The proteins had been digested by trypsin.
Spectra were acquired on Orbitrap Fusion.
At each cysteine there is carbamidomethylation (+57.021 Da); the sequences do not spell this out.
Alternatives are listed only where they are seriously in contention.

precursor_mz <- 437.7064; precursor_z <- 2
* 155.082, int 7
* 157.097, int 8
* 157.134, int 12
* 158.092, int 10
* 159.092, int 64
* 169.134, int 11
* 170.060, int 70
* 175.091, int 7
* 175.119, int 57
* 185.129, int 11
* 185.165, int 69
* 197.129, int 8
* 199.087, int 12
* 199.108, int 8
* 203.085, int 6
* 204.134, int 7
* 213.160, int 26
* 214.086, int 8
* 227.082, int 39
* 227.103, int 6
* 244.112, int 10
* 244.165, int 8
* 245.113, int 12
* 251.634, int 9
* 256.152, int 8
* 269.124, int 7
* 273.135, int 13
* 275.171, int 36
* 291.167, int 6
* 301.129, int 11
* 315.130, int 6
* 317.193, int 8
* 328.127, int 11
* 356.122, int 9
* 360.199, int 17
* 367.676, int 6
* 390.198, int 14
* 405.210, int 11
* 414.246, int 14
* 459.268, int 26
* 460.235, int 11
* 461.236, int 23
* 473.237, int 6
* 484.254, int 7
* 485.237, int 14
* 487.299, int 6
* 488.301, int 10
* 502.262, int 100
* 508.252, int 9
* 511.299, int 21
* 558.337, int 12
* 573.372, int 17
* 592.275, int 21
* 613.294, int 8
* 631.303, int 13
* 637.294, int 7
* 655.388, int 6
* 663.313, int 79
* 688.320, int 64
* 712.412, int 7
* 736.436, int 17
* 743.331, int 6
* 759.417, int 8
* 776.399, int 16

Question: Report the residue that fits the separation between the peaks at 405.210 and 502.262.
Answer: The difference is 97.052, which corresponds to proline (P), residue mass 97.053.

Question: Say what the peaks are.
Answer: {"y1 +R": 175.119, "y3 +TE": 405.210, "y4 +P": 502.262, "y4(2+)": 251.634, "y5 +E": 631.303, "y6 +G": 688.320, "y1-NH3": 158.092, "y4-H2O": 484.254, "y4-NH3": 485.237, "y5-H2O": 613.294, "immonium W": 159.092}

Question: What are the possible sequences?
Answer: WGEPTER, very high, 99%

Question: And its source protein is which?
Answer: Arsenate reductase (arsC-2, Q5LLF4, Ruegeria pomeroyi), residues 146 to 152.

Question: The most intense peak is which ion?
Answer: At m/z 502.262 the ion is y4, which denotes the last 4 residues (PTER), charge 1+.

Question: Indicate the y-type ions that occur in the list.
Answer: y1, y3, y4, y5 and y6.

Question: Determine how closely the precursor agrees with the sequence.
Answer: Calc. m/z 437.7063, error +0.2 ppm.